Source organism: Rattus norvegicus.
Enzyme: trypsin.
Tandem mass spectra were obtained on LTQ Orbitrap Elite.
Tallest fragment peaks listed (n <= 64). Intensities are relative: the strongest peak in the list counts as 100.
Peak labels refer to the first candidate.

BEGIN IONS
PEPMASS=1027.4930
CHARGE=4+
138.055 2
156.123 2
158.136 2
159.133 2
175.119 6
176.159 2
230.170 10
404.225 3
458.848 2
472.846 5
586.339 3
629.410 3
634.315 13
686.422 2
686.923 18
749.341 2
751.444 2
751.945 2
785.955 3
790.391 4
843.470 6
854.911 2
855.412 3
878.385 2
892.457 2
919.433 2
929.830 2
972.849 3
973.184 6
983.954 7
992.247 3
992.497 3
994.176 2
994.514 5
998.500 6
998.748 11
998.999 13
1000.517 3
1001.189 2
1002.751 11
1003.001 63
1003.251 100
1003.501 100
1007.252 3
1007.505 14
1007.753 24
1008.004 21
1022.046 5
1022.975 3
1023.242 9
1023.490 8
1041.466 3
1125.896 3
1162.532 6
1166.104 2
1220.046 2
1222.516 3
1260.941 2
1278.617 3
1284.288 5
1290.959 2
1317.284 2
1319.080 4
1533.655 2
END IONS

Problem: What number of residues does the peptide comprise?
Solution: Residue count: 26.

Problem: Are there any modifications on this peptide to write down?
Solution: The answer is yes: a TMT 6/10/11-plex tag on the N-terminus, a TMT 6/10/11-plex tag on K1, a TMT 6/10/11-plex tag on K2, phosphorylation on S8 and a TMT 6/10/11-plex tag on K16.

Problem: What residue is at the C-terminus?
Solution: Residue: arginine (R).

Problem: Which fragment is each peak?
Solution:
175.12 → y(1)
230.17 → whole tag
404.23 → y(3)
472.85 → b(2)++
629.41 → b(5)++
634.32 → y(5)
686.92 → b(6)++
749.34 → y(6)
751.44 → b(7)++
751.95 → b(7)++ M+1
785.96 → b(8)-H3PO4++
790.39 → y(11)++
843.47 → b(9)-H3PO4++
854.91 → y(12)++
855.41 → y(12)++ M+1
878.39 → y(7)
892.46 → b(9)++
919.43 → y(13)++
983.95 → y(14)++
1003.00 → precursor-H3PO4++++
1003.25 → precursor-H3PO4++++ M+1
1003.50 → precursor-H3PO4++++ M+2
1022.05 → b(12)-H3PO4++
1023.24 → precursor-NH3++++
1023.49 → precursor-NH3++++ M+1
1041.47 → y(15)++
1162.53 → y(17)++
1220.05 → y(18)++
1222.52 → y(10)
1319.08 → y(20)-H3PO4++

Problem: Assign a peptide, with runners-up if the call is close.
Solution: (tmt)-K(tmt)K(tmt)PSEDES(ph)DLEDEEEK(tmt)SQEEDTEQTR [0.99]

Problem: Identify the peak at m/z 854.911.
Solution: At m/z 854.911 the ion is y(12)++, which denotes the last 12 residues (EKSQEEDTEQTR), charge 2+.

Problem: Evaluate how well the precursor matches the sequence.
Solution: That is an error of -2.0 ppm, since the calculated m/z is 1027.4951.

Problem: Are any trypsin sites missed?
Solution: Count: 2. Location: after K1 and K16.